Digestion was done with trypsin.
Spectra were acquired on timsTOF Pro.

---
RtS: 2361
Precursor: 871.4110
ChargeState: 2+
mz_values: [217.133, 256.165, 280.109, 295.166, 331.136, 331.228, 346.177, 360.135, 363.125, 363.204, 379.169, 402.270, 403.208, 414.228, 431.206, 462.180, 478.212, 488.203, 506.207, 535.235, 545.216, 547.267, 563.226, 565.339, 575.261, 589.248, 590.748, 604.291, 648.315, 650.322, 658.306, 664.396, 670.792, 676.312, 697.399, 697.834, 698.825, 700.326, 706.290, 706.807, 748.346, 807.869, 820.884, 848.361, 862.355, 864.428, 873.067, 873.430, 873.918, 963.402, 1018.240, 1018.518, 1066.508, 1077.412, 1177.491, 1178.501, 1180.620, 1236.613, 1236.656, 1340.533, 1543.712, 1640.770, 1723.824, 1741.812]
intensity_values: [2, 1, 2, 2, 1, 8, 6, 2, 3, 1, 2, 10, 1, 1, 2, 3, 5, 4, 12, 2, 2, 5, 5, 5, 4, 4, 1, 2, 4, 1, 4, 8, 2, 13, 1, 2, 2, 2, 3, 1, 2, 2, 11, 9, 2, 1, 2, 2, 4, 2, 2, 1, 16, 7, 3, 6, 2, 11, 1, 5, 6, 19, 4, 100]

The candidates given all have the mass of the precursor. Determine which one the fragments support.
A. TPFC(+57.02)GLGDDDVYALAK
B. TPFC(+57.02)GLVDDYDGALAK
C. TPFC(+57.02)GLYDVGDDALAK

A; TPFC(+57.02)GLGDDDVYALAK. How many b and y ions does each candidate match? 18 for A, 13 for B and 13 for C.

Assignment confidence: firm
Ion assignments: 256.165 -> int(ALA), 331.228 -> y3, 346.177 -> b3, 402.270 -> y4, 462.180 -> int(PFC(+57.02)G), 478.212 -> a4, 488.203 -> b4-H2O, 506.207 -> b4, 535.235 -> a5, 545.216 -> b5-H2O, 563.226 -> b5, 565.339 -> y5, 575.261 -> int(PFC(+57.02)GL), 648.315 -> a6, 658.306 -> b6-H2O, 664.396 -> y6, 676.312 -> b6, 698.825 -> y13 2+, 820.884 -> y15 2+, 848.361 -> b8, 963.402 -> b9, 1066.508 -> y10, 1177.491 -> b11, 1236.613 -> y12, 1340.533 -> b12, 1543.712 -> y14, 1640.770 -> y15, 1741.812 -> parent